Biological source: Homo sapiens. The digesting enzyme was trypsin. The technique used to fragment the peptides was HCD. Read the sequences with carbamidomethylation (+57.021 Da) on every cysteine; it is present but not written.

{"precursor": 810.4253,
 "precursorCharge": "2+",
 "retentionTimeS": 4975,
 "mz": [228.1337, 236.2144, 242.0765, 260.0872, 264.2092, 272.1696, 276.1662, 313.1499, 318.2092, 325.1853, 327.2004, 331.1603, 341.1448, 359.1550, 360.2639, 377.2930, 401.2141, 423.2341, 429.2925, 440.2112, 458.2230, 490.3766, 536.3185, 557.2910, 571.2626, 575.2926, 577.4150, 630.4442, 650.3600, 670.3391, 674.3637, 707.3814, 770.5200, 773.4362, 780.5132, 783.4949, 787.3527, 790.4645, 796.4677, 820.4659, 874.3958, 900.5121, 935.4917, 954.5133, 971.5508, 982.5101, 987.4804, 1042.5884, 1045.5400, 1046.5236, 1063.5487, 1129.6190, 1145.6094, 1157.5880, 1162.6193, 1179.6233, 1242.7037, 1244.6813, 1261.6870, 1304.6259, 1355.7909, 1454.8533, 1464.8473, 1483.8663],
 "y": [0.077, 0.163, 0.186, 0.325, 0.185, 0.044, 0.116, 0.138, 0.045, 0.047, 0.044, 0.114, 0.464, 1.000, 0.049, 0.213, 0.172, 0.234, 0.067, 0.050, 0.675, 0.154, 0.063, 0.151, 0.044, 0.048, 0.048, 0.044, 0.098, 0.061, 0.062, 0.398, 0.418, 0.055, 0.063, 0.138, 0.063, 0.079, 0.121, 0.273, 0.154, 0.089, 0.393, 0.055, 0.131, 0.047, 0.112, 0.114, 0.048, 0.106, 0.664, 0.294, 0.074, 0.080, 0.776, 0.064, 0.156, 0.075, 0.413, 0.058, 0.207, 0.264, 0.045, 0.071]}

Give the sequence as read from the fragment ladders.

The precursor appears at m/z 810.4253 with charge 2+; its neutral mass is 1618.836 Da.

Stepping through the y ions from the C-terminus, beginning from water plus a proton (19.018):
y2 276.1662: +257.1484 = a gap that fits E + K, or R + T (order open)
y3 423.2341: +147.0679 = F
y4 536.3185: +113.0844 = L/I
y5 650.3600: +114.0415 = N
y6 707.3814: +57.0214 = G
y7 820.4659: +113.0845 = L/I
y8 935.4917: +115.0258 = D
y9 1063.5487: +128.0570 = Q
y10 1162.6193: +99.0706 = V
y11 1261.6870: +99.0677 = V
Whole peptide (MH+) minus the last y ion: 358.16 = a gap (residues unknown)

Starting from a proton (1.007), the b series reads from the N-terminus:
b2 260.0872: +259.0799 = a gap that fits C(+57.02) + V, or M + Q (order open)
b3 359.1550: +99.0678 = V
b4 458.2230: +99.0680 = V
b5 557.2910: +99.0680 = V

These steps get as far as [259.0799]VVVQDLGNLF[257.1484], leaving the gaps open. Mass does not tell L from I, so L stands for either.

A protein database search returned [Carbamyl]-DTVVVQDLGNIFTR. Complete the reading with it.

259.0799 = [Carbamyl]-DT (calculated 259.080)
257.1484 = TR (calculated 257.149)
The whole peptide comes to 1618.831 Da, against 1618.836 measured.

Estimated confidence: 0.99
Peak labels:
y(2)+ 276.1662
y(3)+ 423.2341
y(4)+ 536.3185
y(5)+ 650.3600
y(6)+ 707.3814
y(7)+ 820.4659
y(8)+ 935.4917
y(9)+ 1063.5487
y(10)+ 1162.6193
y(11)+ 1261.6870
b(2)+ 260.0872
b(3)+ 359.1550
b(4)+ 458.2230
b(5)+ 557.2910
y(9)-H2O+ 1045.5400
y(9)-NH3+ 1046.5236
b(2)-H2O+ 242.0765
b(3)-H2O+ 341.1448
b(4)-H2O+ 440.2112
a(3)+ 331.1603
int. VQ 228.1337
int. VVQ 327.2004